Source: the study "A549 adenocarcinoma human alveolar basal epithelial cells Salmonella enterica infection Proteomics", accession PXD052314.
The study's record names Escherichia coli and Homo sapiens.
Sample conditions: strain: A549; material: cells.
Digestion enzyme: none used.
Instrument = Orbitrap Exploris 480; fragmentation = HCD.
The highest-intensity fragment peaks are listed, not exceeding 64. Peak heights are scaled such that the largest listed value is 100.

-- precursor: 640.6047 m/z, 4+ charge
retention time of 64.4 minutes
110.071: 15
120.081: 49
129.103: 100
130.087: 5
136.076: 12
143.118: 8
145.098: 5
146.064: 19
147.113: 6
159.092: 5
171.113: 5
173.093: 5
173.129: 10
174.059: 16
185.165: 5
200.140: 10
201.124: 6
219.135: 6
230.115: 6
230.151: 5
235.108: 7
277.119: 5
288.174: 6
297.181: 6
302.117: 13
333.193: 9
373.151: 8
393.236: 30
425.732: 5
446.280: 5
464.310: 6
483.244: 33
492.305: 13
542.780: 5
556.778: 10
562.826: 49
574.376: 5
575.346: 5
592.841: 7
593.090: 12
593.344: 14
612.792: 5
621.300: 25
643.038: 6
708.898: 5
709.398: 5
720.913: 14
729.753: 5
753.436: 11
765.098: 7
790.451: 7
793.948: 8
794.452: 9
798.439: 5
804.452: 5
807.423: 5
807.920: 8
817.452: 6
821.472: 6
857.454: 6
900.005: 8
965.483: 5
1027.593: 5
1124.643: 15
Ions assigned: 817.452 = y8, 1027.593 = y10 +PL, 1124.643 = y11 +P, 562.826 = y11^2, 720.913 = y14^2 +STK, 900.005 = y18^2, 643.038 = y19^3 +K, 729.753 = y21^3 +FL, 753.436 = y22^3 +A, 174.059 = b1 +(ac)-M, 302.117 = b2 +Q, 373.151 = b3 +A, 146.064 = a1, 446.280 = internal FLKG, 120.081 = immonium F
Candidate: (ac)-MQAFLKGTSISTKPPLTKDRGVAA - probable, 90%
Mods: acetylation on the N-terminus
Elemental formula: C113H191N31O34S
Explained intensity: 31%
Backbone bonds with an ion: 9 of 23
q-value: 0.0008
Protein: Replication factor C subunit 4 (RFC4, P35249)
Protein's organism: Homo sapiens
Residues whose order the peaks leave open: F4-L5, G7-I10, S11-K13, P15-L16, T17-A24